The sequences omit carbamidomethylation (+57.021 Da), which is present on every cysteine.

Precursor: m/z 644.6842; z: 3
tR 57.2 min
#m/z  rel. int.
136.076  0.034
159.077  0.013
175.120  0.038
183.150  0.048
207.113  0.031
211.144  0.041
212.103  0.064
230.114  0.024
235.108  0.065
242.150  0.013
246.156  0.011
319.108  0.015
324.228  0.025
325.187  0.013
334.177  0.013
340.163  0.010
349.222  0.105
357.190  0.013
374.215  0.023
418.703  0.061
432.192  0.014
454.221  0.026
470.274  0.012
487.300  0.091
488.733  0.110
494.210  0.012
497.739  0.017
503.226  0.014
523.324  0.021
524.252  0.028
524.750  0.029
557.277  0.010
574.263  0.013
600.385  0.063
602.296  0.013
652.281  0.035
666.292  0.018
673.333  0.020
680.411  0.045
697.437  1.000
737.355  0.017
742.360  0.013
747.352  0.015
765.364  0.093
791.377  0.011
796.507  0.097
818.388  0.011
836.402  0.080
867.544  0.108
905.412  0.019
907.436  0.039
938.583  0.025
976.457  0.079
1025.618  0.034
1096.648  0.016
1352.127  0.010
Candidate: YAVCSALAASAAVPLLQAR - 99%
Formula: C85H142N24O25S; Calculated monoisotopic mass: 1931.0299 Da; Precursor mass error: +0.5 ppm; Bond coverage: 16 of 18; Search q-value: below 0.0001; Observed mass: 1931.031 Da; Order not fixed by the main ion series: Y1-A2, S5-A6
Ions assigned: 697.437: y6; 867.544: y8; 349.222: y6^2; 796.507: y7; 765.364: b7; 487.300: y4; 836.402: b8; 976.457: b10-18; 235.108: b2; 212.103: internal-AAS-18; 600.385: y5; 183.150: internal-PL-28; 680.411: y6-17; 211.144: internal-PL; 907.436: b9; 175.120: y1; 652.281: b6; 1025.618: y10; 136.076: imm. Y; 207.113: a2; 938.583: y9; 324.228: internal-PLL; 230.114: internal-AAS; 374.215: y3; 523.324: internal-PLLQA; 1096.648: y11; 319.108: internal-CSA; 747.352: b7-18; 432.192: internal-CSAL; 334.177: b3; 159.077: internal-SA; 242.150: internal-LQ; 357.190: y3-17; 470.274: y4-17; 494.210: b4; 818.388: b8-18; 246.156: y2

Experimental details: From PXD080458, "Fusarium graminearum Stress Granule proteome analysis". Sample organism: Fusarium graminearum. The sample: extract: stress granule-enriched fraction. The protease used was trypsin. Data were collected on Q Exactive.